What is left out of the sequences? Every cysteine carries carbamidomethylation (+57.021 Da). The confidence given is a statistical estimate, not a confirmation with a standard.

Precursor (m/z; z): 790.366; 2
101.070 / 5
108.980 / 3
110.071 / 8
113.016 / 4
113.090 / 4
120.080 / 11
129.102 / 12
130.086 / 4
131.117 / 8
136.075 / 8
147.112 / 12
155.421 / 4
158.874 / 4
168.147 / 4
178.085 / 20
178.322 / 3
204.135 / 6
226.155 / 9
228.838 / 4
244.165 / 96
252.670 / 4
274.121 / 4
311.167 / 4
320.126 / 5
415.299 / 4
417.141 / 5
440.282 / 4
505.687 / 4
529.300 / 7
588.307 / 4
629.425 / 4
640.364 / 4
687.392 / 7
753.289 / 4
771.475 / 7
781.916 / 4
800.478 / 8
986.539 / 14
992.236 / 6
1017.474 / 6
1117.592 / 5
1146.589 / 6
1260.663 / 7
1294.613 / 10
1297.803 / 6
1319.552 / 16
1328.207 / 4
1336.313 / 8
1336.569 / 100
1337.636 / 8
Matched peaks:
| m/z | ion |
|---|---|
| 147.112 | y(1) |
| 244.165 | y(2) |
| 687.392 | y(6) |
| 800.478 | y(7) |
| 986.539 | y(8) |
| 1146.589 | y(9) |
| 320.126 | b(2) |
| 1336.569 | b(10) |
| 129.102 | y(1)-H2O |
| 130.086 | y(1)-NH3 |
| 226.155 | y(2)-H2O |
| 417.141 | b(3)-NH3 |
| 1319.552 | b(10)-NH3 |
| 178.085 | a(1) |
| 136.075 | immonium Y |
Proposed peptides:
1. (ac)-YNNCWLARTDPK	99%
Molecular formula: C69H102N20O21S | Monoisotopic mass: 1578.7249 Da | Organism: Homo sapiens | Order taken from the database: Y1-N2, A7-D10

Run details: The analysed material came from Homo sapiens. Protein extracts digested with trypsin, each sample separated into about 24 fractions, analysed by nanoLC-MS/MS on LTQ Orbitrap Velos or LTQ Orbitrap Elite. Protease: trypsin. Tandem mass spectra were obtained by HCD.